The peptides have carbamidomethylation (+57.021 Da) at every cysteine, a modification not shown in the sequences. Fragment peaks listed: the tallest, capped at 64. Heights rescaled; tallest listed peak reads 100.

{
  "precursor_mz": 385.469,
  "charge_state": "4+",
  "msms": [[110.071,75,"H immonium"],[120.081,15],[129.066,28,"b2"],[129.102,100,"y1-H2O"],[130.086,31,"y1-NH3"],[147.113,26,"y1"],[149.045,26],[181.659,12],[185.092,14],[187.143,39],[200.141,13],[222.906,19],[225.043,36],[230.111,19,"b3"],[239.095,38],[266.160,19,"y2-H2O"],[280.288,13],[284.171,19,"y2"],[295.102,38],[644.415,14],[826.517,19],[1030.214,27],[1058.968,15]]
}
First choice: AGTTIEQAKEILHK
P(correct): 90%
Bonds covered: 4 of 13 | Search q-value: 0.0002 | Protein: Inosine-5'-monophosphate dehydrogenase (guaB, A0A060HU17) | Protein's organism: Nitrososphaera viennensis | Stretches of unproven order: A1-G2, T4-L12

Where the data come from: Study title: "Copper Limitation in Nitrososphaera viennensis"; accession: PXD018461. Organism of origin: Nitrososphaera viennensis EN76. Conditions of this sample: strain: EN76; material: cells; treatment: copper limitation (TETA chelator); time: 13 days; extract: TRIzol protein extract. The enzyme used for digestion was trypsin. Instrument used: Q Exactive Plus. Multiply charged fragments may be listed at their singly charged m/z, since the data were charge-deconvoluted.